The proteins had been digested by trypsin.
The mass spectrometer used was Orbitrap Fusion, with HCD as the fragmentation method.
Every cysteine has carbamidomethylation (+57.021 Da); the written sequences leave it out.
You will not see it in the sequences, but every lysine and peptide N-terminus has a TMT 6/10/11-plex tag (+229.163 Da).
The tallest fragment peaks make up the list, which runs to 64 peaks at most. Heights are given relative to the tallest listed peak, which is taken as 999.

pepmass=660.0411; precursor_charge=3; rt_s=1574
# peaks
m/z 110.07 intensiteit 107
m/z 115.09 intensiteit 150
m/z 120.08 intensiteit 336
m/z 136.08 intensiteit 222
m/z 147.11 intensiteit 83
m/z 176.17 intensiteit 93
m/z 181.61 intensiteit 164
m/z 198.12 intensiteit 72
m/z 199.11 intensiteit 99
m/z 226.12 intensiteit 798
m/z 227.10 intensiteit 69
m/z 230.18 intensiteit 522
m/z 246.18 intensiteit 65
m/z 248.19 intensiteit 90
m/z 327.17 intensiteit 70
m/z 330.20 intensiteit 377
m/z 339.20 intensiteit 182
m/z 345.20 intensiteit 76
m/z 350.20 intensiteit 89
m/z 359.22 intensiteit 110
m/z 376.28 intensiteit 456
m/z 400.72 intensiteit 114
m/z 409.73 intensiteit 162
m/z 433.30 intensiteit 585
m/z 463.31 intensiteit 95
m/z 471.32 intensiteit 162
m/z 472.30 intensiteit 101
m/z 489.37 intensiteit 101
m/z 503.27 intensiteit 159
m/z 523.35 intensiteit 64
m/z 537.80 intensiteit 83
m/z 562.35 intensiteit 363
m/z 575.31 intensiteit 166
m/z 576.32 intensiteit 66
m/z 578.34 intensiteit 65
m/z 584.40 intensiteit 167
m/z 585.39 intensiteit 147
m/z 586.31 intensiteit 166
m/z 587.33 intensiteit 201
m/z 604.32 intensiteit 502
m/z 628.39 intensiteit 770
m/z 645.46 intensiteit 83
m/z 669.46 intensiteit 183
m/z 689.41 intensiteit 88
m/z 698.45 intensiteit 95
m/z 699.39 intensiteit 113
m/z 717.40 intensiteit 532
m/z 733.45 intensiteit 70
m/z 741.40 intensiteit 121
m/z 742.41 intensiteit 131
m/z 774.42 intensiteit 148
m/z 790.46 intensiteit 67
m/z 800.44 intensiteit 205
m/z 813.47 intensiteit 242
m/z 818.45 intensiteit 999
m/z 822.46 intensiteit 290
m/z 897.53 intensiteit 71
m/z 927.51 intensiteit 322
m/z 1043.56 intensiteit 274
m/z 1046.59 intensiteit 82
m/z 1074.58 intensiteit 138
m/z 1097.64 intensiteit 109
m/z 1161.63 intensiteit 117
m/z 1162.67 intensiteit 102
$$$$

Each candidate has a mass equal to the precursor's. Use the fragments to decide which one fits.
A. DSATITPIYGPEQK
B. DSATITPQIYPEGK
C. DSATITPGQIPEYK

B (DSATITPQIYPEGK).

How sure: almost certain
Peak annotations: 818.45 b6 | 433.30 y2 | 717.40 b5 | 604.32 b4 | 376.28 y1 | 330.20 y4++ | 562.35 y3 | 822.46 y5 | 1043.56 b8 | 136.08 immonium Y | 800.44 b6-H2O | 586.31 b4-H2O | 503.27 b3 | 699.39 b5-H2O | 689.41 a5 | 1046.59 y7-NH3 | 345.20 b1 | 790.46 a6 | 576.32 a4